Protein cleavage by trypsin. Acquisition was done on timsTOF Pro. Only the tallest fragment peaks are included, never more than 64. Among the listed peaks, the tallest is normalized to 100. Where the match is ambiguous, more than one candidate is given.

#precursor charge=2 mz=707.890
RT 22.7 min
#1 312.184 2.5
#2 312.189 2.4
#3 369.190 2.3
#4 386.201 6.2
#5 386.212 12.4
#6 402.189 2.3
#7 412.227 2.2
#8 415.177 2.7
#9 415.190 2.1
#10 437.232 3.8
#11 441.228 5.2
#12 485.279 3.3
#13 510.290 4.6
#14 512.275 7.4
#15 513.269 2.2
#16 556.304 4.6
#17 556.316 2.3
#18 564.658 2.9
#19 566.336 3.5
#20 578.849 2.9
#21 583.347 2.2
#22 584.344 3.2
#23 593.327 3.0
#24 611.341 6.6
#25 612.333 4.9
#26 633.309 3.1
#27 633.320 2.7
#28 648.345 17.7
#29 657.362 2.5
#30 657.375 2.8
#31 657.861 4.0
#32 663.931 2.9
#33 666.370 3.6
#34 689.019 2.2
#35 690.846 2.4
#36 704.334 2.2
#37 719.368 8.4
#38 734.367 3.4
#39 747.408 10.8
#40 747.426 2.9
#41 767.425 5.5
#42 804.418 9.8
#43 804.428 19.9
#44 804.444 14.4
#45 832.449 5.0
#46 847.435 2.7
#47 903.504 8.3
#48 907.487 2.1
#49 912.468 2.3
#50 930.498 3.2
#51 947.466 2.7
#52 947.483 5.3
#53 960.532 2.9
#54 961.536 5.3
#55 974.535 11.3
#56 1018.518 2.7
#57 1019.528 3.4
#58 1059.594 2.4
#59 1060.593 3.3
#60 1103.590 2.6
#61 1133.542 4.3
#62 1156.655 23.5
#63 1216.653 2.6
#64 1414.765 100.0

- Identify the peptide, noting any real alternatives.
  TPLEAVGVYVPGGR - confident, 99%

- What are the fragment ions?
  y4+	386.212
y5+	485.279
y6+	648.345
y7+	747.408
y8+	804.444
y9+	903.504
y10+	974.535
y11+	1103.590
y12+	1216.653
y13++	657.362
b3+	312.189
b4+	441.228
b5+	512.275
b6+	611.341
b8+	767.425
b9+	930.498
y4-NH3+	369.190
b6-H2O+	593.327
b9-H2O+	912.468
a6+	583.347
prec+	1414.765
internal-PLEAV	510.290